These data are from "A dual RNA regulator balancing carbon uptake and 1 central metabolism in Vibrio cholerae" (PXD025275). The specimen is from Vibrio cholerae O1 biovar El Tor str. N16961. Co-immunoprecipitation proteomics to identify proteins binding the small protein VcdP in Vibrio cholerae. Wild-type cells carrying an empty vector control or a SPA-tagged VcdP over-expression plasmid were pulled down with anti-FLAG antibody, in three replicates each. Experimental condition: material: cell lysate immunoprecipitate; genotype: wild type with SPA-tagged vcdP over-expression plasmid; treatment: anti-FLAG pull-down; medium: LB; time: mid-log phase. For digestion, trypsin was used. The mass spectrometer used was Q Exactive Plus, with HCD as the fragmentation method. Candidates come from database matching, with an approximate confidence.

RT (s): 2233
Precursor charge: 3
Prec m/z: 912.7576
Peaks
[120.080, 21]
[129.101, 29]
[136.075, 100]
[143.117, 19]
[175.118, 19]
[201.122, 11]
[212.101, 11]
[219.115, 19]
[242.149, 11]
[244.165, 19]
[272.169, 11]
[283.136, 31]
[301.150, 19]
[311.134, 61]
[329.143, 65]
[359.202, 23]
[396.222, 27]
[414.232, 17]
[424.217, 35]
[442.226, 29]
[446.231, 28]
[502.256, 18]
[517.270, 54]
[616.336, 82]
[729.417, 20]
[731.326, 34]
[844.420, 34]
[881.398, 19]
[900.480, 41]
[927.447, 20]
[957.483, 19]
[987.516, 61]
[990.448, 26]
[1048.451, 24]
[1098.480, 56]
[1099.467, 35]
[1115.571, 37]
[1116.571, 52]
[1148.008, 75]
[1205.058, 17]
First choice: EAGAIVTDFAGGTDYMQSGNIVASSPR + a sodium ion in place of a proton (+21.982 Da) (site open) [0.90]
Protein match: Nus factor SuhB (VC_0745, Q9KTY5); Protein's organism: Vibrio cholerae
Ions assigned:
m/z 175.12: y1
m/z 272.17: y2
m/z 359.20: y3
m/z 446.23: y4
m/z 517.27: y5
m/z 616.34: y6
m/z 729.42: y7
m/z 900.48: y9
m/z 987.52: y10
m/z 1115.57: y11
m/z 881.40: y17^2
m/z 990.45: y19^2
m/z 1098.48: y21^2
m/z 1148.01: y22^2
m/z 329.14: b4
m/z 442.23: b5
m/z 311.13: b4-H2O
m/z 424.22: b5-H2O
m/z 301.15: a4
m/z 414.23: a5
m/z 201.12: VT internal
m/z 242.15: GAI internal
m/z 120.08: F immonium
m/z 136.08: Y immonium